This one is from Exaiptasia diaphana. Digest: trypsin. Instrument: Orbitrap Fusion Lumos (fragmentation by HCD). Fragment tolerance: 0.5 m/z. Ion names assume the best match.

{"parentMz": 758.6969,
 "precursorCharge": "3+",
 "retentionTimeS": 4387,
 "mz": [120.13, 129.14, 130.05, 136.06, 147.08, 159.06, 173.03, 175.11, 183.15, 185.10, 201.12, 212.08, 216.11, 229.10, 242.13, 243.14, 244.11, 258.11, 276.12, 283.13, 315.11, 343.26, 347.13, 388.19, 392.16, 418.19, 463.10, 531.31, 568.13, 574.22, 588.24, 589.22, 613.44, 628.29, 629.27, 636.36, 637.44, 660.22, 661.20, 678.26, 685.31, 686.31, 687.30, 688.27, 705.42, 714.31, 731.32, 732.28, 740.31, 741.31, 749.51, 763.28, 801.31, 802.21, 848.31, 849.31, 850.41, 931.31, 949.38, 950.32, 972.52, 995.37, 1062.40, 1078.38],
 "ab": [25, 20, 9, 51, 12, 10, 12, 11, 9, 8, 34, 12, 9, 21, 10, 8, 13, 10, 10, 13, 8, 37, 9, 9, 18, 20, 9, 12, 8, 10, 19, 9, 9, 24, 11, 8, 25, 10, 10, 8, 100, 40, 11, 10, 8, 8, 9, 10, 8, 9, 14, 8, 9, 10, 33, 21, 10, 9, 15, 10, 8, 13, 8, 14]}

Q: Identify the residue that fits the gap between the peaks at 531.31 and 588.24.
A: The spacing comes out at 56.93. That corresponds to glycine (G), residue mass 57.02.

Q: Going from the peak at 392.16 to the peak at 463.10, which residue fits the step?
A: Observed 70.94, residue mass 71.04, matched to alanine (A).

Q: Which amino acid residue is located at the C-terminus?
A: R = arginine.

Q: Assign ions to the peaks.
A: 136.06 is imm. Y, 175.11 is y1, 201.12 is a2, 229.10 is b2, 343.26 is y6^2, 347.13 is y2, 392.16 is b3, 418.19 is y3, 463.10 is b4, 531.31 is y4, 588.24 is y5, 589.22 is y5 13C, 660.22 is b6-18, 678.26 is b6, 685.31 is y6, 686.31 is y6 13C, 714.31 is b14^2, 749.51 is y14^2, 848.31 is y7, 995.37 is y8

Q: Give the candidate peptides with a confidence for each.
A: DLYANTVLSGGSTM[Oxidation]YPGIAD[Carbamidomethyl]R 90%

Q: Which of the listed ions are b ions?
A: b2, b3, b4, b6 and b14.

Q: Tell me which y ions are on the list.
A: y1, y2, y3, y4, y5, y6, y7, y8 and y14.

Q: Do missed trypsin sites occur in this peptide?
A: None present.